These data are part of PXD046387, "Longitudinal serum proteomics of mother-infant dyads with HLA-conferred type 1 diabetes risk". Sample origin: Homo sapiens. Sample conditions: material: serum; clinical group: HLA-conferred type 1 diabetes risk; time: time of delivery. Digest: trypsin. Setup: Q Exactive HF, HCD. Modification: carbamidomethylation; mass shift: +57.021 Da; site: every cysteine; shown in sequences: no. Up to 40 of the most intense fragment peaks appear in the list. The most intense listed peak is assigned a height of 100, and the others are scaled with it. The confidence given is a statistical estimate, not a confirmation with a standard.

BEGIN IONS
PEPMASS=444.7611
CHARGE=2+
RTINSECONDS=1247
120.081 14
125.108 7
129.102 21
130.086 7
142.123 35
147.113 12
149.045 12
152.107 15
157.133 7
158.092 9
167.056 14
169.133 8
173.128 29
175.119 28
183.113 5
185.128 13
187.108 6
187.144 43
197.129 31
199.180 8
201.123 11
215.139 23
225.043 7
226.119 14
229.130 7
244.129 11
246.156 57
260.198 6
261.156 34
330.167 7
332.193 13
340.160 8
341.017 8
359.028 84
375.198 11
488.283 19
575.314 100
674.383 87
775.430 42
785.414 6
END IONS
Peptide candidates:
1) LTVSIEAR: 0.99
Formula: C38H69N11O13 | Calculated monoisotopic mass: 887.5076 Da | Precursor mass error: +0.0 ppm | Matched intensity: 59% | Backbone bonds with an ion: 7 of 7 | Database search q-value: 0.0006 | Observed mass: 887.508 Da
Peaks accounted for: 158.09 [y1-NH3+], 173.13 [internal TV-CO], 175.12 [y1+], 183.11 [internal TV-H2O], 187.11 [internal VS], 187.14 [a2+], 197.13 [b2-H2O+], 201.12 [internal TV], 215.14 [b2+], 229.13 [y2-NH3+], 246.16 [y2+], 330.17 [internal SIE], 375.20 [y3+], 488.28 [y4+], 575.31 [y5+], 674.38 [y6+], 775.43 [y7+]